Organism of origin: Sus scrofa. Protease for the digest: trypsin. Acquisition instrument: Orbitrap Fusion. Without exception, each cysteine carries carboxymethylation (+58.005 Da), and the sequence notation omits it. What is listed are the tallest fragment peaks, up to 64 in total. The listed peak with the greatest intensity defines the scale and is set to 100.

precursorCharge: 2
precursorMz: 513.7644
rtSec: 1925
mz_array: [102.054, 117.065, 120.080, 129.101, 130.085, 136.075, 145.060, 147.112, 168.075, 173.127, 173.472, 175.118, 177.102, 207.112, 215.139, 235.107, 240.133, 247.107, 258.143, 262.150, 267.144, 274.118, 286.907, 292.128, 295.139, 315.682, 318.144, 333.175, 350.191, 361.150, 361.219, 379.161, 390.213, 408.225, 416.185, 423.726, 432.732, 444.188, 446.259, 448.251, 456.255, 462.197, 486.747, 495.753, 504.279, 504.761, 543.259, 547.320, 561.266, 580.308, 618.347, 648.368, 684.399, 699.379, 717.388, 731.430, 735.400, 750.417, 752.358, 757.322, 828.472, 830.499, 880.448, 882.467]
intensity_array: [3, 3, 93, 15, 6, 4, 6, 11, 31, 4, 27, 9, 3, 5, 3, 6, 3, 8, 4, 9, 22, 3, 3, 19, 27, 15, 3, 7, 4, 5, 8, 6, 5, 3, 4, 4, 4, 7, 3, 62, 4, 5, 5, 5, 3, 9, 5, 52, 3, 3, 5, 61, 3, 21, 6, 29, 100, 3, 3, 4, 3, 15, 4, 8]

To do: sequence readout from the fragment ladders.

The precursor, m/z 513.7644 with charge state 2+, has neutral mass 1025.514 Da.

y ions: C-terminus first, starting mass water plus a proton (19.018):
y1 175.118: +156.100 = R
y2 262.150: +87.032 = S
y3 361.219: +99.069 = V
y4 448.251: +87.032 = S
y5 547.320: +99.069 = V
y6 648.368: +101.048 = T
y7 735.400: +87.032 = S
y8 882.467: +147.067 = F
Difference between MH+ and the last y ion: 144.05 = a gap that fits G + S (order open)

b series from the N-terminal end, starting value H+ (1.007):
b2 145.060: +144.053 = a gap that fits G + S (order open)
b3 292.128: +147.068 = F
b4 379.161: +87.033 = S

So far the sequence reads [144.053]FSTVSVSR, with masses in place of the unread parts.

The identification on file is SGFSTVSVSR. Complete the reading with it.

The gap of 144.053 is SG, calculated 144.053.
The peptide's calculated mass is 1025.514 Da.

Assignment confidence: confident
Matched peaks:
y1: 175.118
y2: 262.150
y3: 361.219
y4: 448.251
y5: 547.320
y6: 648.368
y7: 735.400
y8: 882.467
b2: 145.060
b3: 292.128
b4: 379.161
y6-H2O++: 315.682
y7-H2O: 717.388
y8-H2O++: 432.732
b3-H2O: 274.118
b4-H2O: 361.150
b5-H2O: 462.197
b6-H2O: 561.266
a2: 117.065
p-H2O++: 504.761
FS-CO internal: 207.112
FS internal: 235.107
immonium F: 120.080